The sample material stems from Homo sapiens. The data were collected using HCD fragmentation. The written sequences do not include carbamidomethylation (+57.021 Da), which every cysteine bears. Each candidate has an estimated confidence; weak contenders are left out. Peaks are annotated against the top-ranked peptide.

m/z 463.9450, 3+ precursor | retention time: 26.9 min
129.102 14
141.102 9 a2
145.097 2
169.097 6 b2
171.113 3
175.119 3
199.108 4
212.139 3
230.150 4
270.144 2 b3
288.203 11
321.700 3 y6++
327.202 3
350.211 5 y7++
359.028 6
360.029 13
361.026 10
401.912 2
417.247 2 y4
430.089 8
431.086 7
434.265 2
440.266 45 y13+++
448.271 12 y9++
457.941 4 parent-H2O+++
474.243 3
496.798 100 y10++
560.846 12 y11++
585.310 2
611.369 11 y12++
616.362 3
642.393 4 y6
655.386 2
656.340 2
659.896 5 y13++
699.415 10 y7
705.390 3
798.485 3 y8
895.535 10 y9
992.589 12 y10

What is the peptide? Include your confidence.
APTKPPVGPKTSPL, fairly high